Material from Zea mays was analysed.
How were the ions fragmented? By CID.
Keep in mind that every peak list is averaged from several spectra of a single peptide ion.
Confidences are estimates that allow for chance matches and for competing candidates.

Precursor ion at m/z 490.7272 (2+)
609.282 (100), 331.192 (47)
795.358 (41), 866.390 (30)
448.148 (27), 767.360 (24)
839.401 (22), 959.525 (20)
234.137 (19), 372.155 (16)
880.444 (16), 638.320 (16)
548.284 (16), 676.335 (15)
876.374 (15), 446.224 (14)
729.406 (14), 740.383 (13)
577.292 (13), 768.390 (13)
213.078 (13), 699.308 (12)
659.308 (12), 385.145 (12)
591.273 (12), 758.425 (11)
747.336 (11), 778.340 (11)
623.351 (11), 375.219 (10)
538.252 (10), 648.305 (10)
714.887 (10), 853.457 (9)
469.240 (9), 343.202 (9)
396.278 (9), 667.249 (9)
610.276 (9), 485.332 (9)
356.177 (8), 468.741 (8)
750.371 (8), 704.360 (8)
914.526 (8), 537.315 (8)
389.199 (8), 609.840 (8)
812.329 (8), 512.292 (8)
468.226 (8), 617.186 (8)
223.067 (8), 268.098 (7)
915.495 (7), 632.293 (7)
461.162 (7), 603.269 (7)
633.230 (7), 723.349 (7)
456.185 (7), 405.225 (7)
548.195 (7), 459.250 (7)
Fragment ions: 234.137 [y2+ +SK] | 331.192 [y3+ +P] | 446.224 [y4+ +D] | 609.282 [y5+ +Y] | 795.358 [y6+ +W] | 866.390 [y7+ +A] | 372.155 [b3+ +NAW] | 747.336 [b6+ +YDP] | 591.273 [y5-H2O+] | 778.340 [y6-NH3+] | 633.230 [b5-NH3+] | 610.276 [y5+ iso1]
Candidates, best first:
#1 NAWYDPSK, probability 0.99
Molecular formula: C45H61N11O14
Matched intensity: 36%
Bonds covered: 6 of 7
Stretches of unproven order: S7-K8